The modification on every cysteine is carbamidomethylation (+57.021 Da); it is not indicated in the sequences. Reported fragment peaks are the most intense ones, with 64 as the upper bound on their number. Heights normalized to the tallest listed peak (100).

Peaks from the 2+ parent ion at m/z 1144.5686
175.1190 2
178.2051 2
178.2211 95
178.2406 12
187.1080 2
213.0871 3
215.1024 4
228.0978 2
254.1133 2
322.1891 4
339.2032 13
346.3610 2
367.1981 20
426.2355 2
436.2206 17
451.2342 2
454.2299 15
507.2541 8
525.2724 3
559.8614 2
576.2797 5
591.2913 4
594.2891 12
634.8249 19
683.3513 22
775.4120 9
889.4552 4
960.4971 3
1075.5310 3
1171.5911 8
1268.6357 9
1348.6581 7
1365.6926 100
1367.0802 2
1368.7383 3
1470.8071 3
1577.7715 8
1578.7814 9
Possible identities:
1. VN[-17.0265]GLSASVPDPPPNANPNLEFR | more likely than not, 70%
Neutral mass: 2287.123 Da
Fragment assignments: 175.1190 = y1, 187.1080 = SV internal, 213.0871 = PD internal, 254.1133 = b3, 322.1891 = y2, 339.2032 = a4, 367.1981 = b4, 426.2355 = a5, 436.2206 = b5-H2O, 451.2342 = y3, 454.2299 = b5, 507.2541 = b6-H2O, 525.2724 = b6, 591.2913 = PPPNAN internal, 594.2891 = b7-H2O, 634.8249 = y11²⁺, 683.3513 = y12²⁺, 775.4120 = y6, 889.4552 = y7, 960.4971 = y8, 1171.5911 = y10, 1268.6357 = y11, 1348.6581 = y12-NH3, 1365.6926 = y12, 1577.7715 = y14, 1578.7814 = y14 M+1

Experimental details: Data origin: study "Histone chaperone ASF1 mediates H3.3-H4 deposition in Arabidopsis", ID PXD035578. The sample was obtained from Arabidopsis thaliana. The study asks whether the Arabidopsis histone chaperone ASF1 works with the HIRA (H3.3) or CAF-1 (H3.1) deposition pathway. Immunoprecipitation-mass spectrometry of tagged ASF1A and ASF1B from inflorescences identified interacting proteins, alongside genetic, chromatin and transcriptomic analyses of asf1 mutants. Sample conditions: strain: Col-0; method: IP-MS, 140 min gradient, Orbitrap. Proteolysis was carried out with trypsin. The fragmentation method was HCD.